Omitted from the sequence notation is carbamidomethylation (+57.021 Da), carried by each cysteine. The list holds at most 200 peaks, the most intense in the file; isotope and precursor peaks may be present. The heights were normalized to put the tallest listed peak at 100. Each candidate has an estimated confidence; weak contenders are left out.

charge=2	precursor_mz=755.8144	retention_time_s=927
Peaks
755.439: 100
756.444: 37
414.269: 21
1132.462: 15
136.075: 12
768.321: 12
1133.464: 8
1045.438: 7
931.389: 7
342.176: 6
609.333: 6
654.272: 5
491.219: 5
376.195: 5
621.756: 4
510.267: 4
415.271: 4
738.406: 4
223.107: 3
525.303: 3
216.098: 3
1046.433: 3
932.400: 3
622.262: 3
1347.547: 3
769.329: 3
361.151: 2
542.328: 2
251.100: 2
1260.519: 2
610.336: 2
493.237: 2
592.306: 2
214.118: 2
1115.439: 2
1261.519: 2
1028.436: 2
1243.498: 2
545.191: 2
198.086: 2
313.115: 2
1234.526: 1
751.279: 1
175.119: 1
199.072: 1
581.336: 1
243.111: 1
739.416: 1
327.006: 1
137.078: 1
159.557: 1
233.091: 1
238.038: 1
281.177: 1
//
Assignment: YSQSNYNYDSNR [near certain]
Modified residues: none
Elemental formula: C63H87N19O25
Monoisotopic mass: 1509.6120 Da
Share of listed intensity explained: 36%
Backbone bonds with an ion: 10 of 11
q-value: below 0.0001
Protein: DEAD-box ATP-dependent RNA helicase rde-12 (rde-12, P90897)
Organism: Caenorhabditis elegans
Order not shown by the fragments: S10-N11
Identified fragments: Y immonium 136.075; Y immonium isotope 137.078; y1 175.119; internal SQ-H2O 198.086; internal SQ 216.098; a2 223.107; b2-H2O 233.091; b2 251.100; b3-H2O 361.151; y3 376.195; y4 491.219; y10-H2O²⁺ 621.756; y10-H2O²⁺ isotope 622.262; y5 654.272; y6 768.321; y6 isotope 769.329; y7 931.389; y7 isotope 932.400; y8 1045.438; y8 isotope 1046.433; y9-NH3 1115.439; y9 1132.462; y9 isotope 1133.464; y10-NH3 1243.498; y10 1260.519; y10 isotope 1261.519; y11 1347.547

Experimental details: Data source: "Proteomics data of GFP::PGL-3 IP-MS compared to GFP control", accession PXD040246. The biological source of the sample is Caenorhabditis elegans. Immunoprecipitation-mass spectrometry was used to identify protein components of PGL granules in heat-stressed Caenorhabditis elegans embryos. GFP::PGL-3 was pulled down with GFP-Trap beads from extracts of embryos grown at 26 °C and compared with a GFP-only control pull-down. Sample details: material: embryos; treatment: heat stress (26 °C); extract: GFP-Trap immunoprecipitation. The sample was digested using trypsin. Setup: Orbitrap Exploris 480, HCD.